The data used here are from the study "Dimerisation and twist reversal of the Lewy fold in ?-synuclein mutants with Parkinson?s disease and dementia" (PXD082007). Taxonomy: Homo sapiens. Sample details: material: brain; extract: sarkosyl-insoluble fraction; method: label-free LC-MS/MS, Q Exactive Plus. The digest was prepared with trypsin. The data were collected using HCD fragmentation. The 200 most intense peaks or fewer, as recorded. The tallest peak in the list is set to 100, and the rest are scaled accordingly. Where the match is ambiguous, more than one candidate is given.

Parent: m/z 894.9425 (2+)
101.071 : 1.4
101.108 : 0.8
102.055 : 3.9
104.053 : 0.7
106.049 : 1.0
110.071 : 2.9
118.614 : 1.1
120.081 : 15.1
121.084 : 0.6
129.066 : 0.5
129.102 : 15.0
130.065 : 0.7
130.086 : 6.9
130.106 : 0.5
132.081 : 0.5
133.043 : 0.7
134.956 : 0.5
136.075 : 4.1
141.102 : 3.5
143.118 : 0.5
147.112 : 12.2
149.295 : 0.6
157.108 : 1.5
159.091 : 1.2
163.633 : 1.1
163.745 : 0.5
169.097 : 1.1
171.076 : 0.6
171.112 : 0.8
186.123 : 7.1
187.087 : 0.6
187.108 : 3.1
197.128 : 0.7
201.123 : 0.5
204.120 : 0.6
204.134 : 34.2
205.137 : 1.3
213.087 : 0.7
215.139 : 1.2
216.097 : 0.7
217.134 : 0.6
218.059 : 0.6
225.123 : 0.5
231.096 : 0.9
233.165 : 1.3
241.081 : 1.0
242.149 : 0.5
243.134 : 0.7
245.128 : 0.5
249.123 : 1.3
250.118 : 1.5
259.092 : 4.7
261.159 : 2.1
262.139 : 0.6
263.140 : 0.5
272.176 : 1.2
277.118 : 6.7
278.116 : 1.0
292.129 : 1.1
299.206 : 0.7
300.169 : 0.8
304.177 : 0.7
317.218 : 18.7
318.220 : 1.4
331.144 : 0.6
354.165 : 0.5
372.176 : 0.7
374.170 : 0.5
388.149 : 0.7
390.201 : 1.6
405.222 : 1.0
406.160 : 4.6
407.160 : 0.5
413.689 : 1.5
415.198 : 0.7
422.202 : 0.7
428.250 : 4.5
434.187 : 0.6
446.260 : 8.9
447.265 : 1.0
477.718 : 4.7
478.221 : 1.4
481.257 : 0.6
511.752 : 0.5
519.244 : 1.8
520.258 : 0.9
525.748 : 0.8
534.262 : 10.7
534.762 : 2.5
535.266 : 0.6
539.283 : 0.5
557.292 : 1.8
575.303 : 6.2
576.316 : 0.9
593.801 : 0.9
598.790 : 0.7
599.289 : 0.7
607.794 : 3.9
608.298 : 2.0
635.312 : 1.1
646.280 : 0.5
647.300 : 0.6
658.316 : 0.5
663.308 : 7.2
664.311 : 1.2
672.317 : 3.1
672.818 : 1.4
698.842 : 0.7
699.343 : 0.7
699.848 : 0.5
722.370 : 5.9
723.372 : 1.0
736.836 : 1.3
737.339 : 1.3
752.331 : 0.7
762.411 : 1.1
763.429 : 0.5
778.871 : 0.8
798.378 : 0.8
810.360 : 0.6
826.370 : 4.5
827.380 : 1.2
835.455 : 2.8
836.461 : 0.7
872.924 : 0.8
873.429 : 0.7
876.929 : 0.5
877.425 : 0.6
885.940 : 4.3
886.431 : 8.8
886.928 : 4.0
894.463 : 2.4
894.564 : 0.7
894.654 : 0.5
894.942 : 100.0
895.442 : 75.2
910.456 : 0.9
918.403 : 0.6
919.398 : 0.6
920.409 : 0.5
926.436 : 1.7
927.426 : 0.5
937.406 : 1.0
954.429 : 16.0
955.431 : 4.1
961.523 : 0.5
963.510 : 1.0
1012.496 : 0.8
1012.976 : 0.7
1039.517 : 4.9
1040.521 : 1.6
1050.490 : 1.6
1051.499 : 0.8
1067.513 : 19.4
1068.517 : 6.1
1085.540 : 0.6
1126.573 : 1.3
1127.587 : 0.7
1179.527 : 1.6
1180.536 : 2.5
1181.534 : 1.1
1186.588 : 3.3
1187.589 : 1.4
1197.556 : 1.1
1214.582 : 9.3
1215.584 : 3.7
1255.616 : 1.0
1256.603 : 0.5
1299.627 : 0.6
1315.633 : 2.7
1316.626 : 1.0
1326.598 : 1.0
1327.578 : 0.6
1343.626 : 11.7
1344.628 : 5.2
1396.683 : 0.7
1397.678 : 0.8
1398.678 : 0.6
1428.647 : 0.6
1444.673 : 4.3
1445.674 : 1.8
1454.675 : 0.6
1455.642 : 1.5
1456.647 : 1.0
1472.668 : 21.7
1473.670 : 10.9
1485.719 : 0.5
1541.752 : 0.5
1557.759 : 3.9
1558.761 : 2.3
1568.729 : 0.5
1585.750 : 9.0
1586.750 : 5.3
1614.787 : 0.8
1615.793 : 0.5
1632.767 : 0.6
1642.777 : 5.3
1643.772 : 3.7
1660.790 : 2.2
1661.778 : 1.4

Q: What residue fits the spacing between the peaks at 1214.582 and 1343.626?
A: The spacing comes out at 129.044. That corresponds to glutamate (E), residue mass 129.043.

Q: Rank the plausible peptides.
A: RFTEEYQLFEELGK
Posterior probability: 99%

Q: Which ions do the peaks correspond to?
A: 894.94 = prec++ | 895.44 = prec++ iso1 | 204.13 = y2 | 1472.67 = b11 | 1067.51 = b8 | 317.22 = y3 | 954.43 = b7 | 120.08 = F immonium | 129.10 = y1-H2O | 147.11 = y1 | 1343.63 = b10 | 1473.67 = b11 iso1 | 534.26 = b4 | 1214.58 = b9 | 1585.75 = b12 | 446.26 = y4 | 886.43 = prec-NH3++ | 663.31 = b5 | 186.12 = y2-H2O | 130.09 = y1-NH3 | 277.12 = internal FE | 575.30 = y5 | 1068.52 = b8 iso1 | 722.37 = y6 | 1642.78 = b13 | 1586.75 = b12 iso1 | 1344.63 = b10 iso1 | 1039.52 = a8 | 477.72 = b7++ | 259.09 = internal EE | 406.16 = internal FEE | 428.25 = y4-H2O | 826.37 = b6 | 1444.67 = a11 | 885.94 = prec-H2O++ | 136.08 = Y immonium | 955.43 = b7 iso1 | 886.93 = prec-NH3++ iso1 | 1557.76 = a12 | 607.79 = b9++ | 102.06 = E immonium | 1215.58 = b9 iso1 | 1643.77 = b13 iso1 | 1186.59 = a9 | 672.32 = b10++ | 187.11 = y2-NH3 | 835.46 = y7 | 1315.63 = a10 | 1558.76 = a12 iso1 | 261.16 = internal LF | 608.30 = b9++ iso1 | 557.29 = y5-H2O | 1445.67 = a11 iso1 | 519.24 = internal LFEE | 926.44 = a7 | 1040.52 = a8 iso1 | 390.20 = internal LFE | 1050.49 = b8-NH3 | 1455.64 = b11-NH3 | 101.07 = Q immonium | 318.22 = y3 iso1 | 478.22 = b7++ iso1 | 672.82 = b10++ iso1 | 1187.59 = a9 iso1 | 1126.57 = y9 | 249.12 = internal FT | 233.17 = internal LF-CO | 205.14 = y2 iso1 | 737.34 = b11++ iso1 | 736.84 = b11++ | 664.31 = b5 iso1 | 827.38 = b6 iso1 | 215.14 = internal EL-CO | 1197.56 = b9-NH3 | 635.31 = a5 | 292.13 = internal YQ | 963.51 = y8 | 241.08 = internal EE-H2O | 1456.65 = b11-NH3 iso1 | 1255.62 = y10 | 1316.63 = a10 iso1 | 447.27 = y4 iso1 | 1326.60 = b10-NH3 | 937.41 = b7-NH3 | 405.22 = b3 | 723.37 = y6 iso1 | 231.10 = internal TE | 1614.79 = a13 | 798.38 = a6 | 101.11 = K immonium | 171.11 = internal LG | 525.75 = b8-NH3++ | 1051.50 = b8-NH3 iso1 | 213.09 = internal TE-H2O | 598.79 = b9-H2O++ | 304.18 = b2 | 599.29 = b9-H2O++ iso1 | 836.46 = y7 iso1 | 243.13 = internal EL | 299.21 = y3-H2O | 388.15 = internal FEE-H2O | 372.18 = internal EEL | 1632.77 = y13 | 121.08 = F immonium iso1 | 535.27 = b4 iso1 | 225.12 = internal EL-H2O | 1615.79 = a13 iso1 | 130.11 = y1-H2O iso1 | 407.16 = internal FEE iso1 | 646.28 = b5-NH3 | 1568.73 = b12-NH3 | 143.12 = internal LG-CO | 354.17 = internal EEL-H2O | 242.15 = internal QL | 1485.72 = y12

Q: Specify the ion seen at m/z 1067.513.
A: The signal at m/z 1067.513 is annotated b8: the first 8 residues (RFTEEYQL), charge 1+.